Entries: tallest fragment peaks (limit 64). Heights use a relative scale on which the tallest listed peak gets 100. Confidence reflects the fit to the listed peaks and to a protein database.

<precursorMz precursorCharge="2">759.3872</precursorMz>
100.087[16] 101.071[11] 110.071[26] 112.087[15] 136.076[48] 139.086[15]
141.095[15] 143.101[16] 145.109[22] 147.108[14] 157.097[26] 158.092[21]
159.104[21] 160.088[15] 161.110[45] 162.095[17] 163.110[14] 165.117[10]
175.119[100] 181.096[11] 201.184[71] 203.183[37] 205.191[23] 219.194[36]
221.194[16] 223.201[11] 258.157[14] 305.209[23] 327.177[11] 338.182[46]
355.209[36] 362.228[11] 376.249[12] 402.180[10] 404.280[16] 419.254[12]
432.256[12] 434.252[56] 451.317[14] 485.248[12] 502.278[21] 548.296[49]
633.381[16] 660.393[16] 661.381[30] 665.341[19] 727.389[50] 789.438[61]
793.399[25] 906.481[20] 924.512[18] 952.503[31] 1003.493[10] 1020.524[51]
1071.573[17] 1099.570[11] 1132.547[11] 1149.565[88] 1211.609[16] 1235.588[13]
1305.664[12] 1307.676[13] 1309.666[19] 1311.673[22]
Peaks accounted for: y1 +R at 175.119, b1 +[iTRAQ8plex]-E at 434.252, b2 +N at 548.296, b3 +L at 661.381, b4 +Q at 789.438, b5 +Y at 952.503, b6 +F at 1099.570, y1-NH3 at 158.092, y2-CH4SO at 258.157, y3-CH4SO at 355.209, y3-NH3 at 402.180, y4-CH4SO at 502.278, y5-CH4SO at 665.341, y6-CH4SO at 793.399, y7-CH4SO at 906.481, y8-CH4SO at 1020.524, a3 at 633.381, a5 at 924.512, a6 at 1071.573, precursor-CH4SO++ at 727.389, Q immonium at 101.071, R-NH3 immonium at 112.087, Y immonium at 136.076
Leading candidate: [iTRAQ8plex]-ENLQYFPM[Oxidation]R
Conf.: 0.99
Other candidates: none close
PTMs: an iTRAQ 8-plex tag on the N-terminus and oxidation on M8
Elemental formula: C61[13C]7H104N17[15N]O19S
Matched intensity: 46%
Residues whose order the peaks leave open: P7-M8

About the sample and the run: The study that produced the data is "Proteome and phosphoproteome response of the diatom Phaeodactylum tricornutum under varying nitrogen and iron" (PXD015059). The biological source of the sample is Phaeodactylum tricornutum. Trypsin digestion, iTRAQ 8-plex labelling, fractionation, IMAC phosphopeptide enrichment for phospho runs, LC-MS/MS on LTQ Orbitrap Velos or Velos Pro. Sample conditions: material: cells. The proteins had been digested by trypsin. The instrument in this experiment was LTQ Orbitrap Velos.